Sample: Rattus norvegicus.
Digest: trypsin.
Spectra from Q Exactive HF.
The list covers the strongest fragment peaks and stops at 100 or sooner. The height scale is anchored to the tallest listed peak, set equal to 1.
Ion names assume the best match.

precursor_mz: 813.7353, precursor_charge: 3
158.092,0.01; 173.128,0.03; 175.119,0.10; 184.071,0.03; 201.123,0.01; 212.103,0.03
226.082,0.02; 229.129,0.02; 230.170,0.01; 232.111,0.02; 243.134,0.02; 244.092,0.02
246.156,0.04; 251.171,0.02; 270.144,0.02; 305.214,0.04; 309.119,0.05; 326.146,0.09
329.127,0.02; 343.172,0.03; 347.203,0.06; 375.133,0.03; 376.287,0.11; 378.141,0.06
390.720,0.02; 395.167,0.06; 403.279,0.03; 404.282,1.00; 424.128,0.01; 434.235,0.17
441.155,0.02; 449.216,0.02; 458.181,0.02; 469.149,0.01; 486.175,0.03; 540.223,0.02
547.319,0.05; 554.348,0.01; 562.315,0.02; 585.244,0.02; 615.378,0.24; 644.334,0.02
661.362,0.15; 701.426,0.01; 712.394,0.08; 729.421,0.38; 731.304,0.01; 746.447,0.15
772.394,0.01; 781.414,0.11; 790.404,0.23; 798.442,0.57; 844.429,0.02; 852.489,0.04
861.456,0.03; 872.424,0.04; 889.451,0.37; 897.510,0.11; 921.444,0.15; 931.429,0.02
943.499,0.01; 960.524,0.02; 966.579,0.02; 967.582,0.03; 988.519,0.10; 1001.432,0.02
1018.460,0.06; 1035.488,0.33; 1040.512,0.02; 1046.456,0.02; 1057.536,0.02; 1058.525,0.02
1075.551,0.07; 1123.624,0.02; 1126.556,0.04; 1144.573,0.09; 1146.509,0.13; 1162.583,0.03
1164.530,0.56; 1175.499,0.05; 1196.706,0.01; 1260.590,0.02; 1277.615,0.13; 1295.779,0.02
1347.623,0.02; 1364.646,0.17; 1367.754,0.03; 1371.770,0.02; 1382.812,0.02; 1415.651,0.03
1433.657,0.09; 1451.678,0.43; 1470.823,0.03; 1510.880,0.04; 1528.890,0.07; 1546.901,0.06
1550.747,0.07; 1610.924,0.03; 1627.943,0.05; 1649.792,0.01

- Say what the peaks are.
  175.119	y1 +R
246.156	y2 +A
347.203	y3 +T
434.235	y4 +S
547.319	y5 +I
661.362	y6 +N
790.404	y7 +E
921.444	y8 +M
1035.488	y9 +N
1164.530	y10 +E
1277.615	y11 +I
1364.646	y12 +S
1451.678	y13 +S
1550.747	y14 +V
1018.460	y18++
404.282	b1 +[+304.2071]-V
615.378	b3 +PN
729.421	b4 +N
889.451	b5 +C[+57.0215]
988.519	b6 +V
1075.551	b7 +S
1162.583	b8 +S
1649.792	b12
158.092	y1-NH3
229.129	y2-NH3
644.334	y6-NH3
772.394	y7-H2O
1260.590	y11-NH3
1347.623	y12-NH3
1433.657	y13-H2O
712.394	b4-NH3
872.424	b5-NH3
1057.536	b7-H2O
1058.525	b7-NH3
1144.573	b8-H2O
376.287	a1
701.426	a4
861.456	a5
960.524	a6
173.128	SI-CO internal
201.123	SI internal
212.103	PN internal
226.082	EN-H2O internal
243.134	IE internal
244.092	EN internal
326.146	PNN internal
375.133	ENM internal
486.175	PNNC[+57.0215] internal
585.244	PNNC[+57.0215]V internal
305.214	intact tag

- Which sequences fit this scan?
  [+304.2071]-VPNNC[+57.0215]VSSIENMENISTAR
Reliability: high

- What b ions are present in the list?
  b1, b3, b4, b5, b6, b7, b8 and b12.

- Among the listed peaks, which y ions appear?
  y1, y2, y3, y4, y5, y6, y7, y8, y9, y10, y11, y12, y13, y14 and y18.

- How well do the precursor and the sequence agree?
  A theoretical m/z of 813.7358 puts the error at -0.6 ppm.